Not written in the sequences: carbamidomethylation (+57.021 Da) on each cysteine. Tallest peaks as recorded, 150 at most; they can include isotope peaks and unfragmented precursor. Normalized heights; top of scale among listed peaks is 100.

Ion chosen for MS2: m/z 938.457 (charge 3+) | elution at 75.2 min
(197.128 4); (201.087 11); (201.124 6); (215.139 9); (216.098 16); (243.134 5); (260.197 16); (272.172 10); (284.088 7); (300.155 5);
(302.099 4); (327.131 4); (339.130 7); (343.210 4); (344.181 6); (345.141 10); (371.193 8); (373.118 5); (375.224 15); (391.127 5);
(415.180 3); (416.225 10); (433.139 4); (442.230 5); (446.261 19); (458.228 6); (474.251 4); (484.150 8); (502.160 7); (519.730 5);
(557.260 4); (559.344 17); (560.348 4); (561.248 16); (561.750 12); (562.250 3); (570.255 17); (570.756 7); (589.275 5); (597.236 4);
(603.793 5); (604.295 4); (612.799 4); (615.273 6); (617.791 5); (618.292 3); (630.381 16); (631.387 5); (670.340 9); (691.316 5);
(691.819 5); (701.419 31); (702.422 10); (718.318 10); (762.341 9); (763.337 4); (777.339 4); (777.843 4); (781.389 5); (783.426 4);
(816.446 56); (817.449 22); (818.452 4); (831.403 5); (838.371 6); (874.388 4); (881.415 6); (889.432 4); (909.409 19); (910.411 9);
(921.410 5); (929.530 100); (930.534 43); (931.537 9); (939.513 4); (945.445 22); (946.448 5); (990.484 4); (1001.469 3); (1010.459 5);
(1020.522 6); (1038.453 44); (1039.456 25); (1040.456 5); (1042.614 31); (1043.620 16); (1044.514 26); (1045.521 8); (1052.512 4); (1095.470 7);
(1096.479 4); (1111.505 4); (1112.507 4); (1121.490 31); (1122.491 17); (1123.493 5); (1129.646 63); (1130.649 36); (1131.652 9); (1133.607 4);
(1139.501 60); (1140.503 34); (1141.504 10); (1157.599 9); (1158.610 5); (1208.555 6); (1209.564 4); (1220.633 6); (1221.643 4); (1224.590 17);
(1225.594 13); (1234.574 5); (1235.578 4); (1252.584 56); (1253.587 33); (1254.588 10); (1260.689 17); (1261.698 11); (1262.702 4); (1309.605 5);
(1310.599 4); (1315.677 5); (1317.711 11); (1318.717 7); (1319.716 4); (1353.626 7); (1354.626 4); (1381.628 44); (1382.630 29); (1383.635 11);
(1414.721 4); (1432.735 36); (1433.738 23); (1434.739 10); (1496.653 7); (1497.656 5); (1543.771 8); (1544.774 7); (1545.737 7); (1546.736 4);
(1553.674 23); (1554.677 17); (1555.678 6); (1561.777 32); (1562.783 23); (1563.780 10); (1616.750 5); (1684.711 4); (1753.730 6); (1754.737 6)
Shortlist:
* AEEERFFETIEN[Deamidated]GMSILDAALADLK - 99%
Molecular formula: C123H193N29O44S
Theoretical neutral mass: 2812.3477 Da
Matched intensity: 82%
Bond coverage: 20 of 24
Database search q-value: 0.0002
From protein: Alanine--tRNA ligase (alaS, Q0K823)
Protein positions: 358-382
Taxon: Cupriavidus necator
Neutral mass: 2812.349 Da
Order not shown by the fragments: A1-E2, E3-R5, L24-K25
What each peak is: 197.128 int(TI-H2O) | 201.087 b2 | 201.124 int(SI) | 215.139 int(TI) | 243.134 int(IE) | 260.197 y2 | 284.088 int(EN[Deamidated]G-H2O) | 300.155 int(LDA) | 302.099 int(EN[Deamidated]G) | 344.181 int(ETI) | 371.193 int(LDAA) | 375.224 y3 | 391.127 int(N[Deamidated]GMS) | 415.180 int(IEN[Deamidated]G) | 433.139 int(EN[Deamidated]GM) | 446.261 y4 | 519.730 b8++ | 559.344 y5 | 560.348 y5 M+1 | 561.248 b9-H2O++ | 561.750 b9-H2O++ M+1 | 562.250 b9-H2O++ M+2 | 570.255 b9++ | 570.756 b9++ M+1 | 615.273 b5 | 617.791 b10-H2O++ | 618.292 b10-H2O++ M+1 | 630.381 y6 | 631.387 y6 M+1 | 691.316 b11++ | 691.819 b11++ M+1 | 701.419 y7 | 702.422 y7 M+1 | 762.341 b6 | 777.339 b13++ | 777.843 b13++ M+1 | 781.389 y15++ | 816.446 y8 | 817.449 y8 M+1 | 818.452 y8 M+2 | 881.415 a7 | 909.409 b7 | 910.411 b7 M+1 | 929.530 y9 | 930.534 y9 M+1 | 931.537 y9 M+2 | 1010.459 a8 | 1038.453 b8 | 1039.456 b8 M+1 | 1040.456 b8 M+2 | 1042.614 y10 | 1043.620 y10 M+1 | 1111.505 a9 | 1112.507 a9 M+1 | 1121.490 b9-H2O | 1122.491 b9-H2O M+1 | 1123.493 b9-H2O M+2 | 1129.646 y11 | 1130.649 y11 M+1 | 1131.652 y11 M+2 | 1139.501 b9 | 1140.503 b9 M+1 | 1141.504 b9 M+2 | 1224.590 a10 | 1225.594 a10 M+1 | 1234.574 b10-H2O | 1235.578 b10-H2O M+1 | 1252.584 b10 | 1253.587 b10 M+1 | 1254.588 b10 M+2 | 1260.689 y12 | 1261.698 y12 M+1 | 1262.702 y12 M+2 | 1317.711 y13 | 1318.717 y13 M+1 | 1319.716 y13 M+2 | 1353.626 a11 | 1354.626 a11 M+1 | 1381.628 b11 | 1382.630 b11 M+1 | 1383.635 b11 M+2 | 1414.721 y14-H2O | 1432.735 y14 | 1433.738 y14 M+1 | 1434.739 y14 M+2 | 1496.653 b12 | 1497.656 b12 M+1 | 1543.771 y15-H2O | 1544.774 y15-H2O M+1 | 1553.674 b13 | 1554.677 b13 M+1 | 1555.678 b13 M+2 | 1561.777 y15 | 1562.783 y15 M+1 | 1563.780 y15 M+2 | 1684.711 b14 | 1753.730 b15-H2O | 1754.737 b15-H2O M+1

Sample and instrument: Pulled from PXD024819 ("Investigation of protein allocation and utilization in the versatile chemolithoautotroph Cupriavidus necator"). Sample species: Cupriavidus necator H16. Experimental condition: strain: H16 (DSM 428); genome: GCA_000009285.2; material: whole cells; setting: chemostat steady state; medium: minimal medium, ammonium limitation (fructose carbon source); dilution rate: 0.25 per hour. The proteins underwent trypsin digestion. Mass spectrometer Q Exactive HF, fragmentation HCD.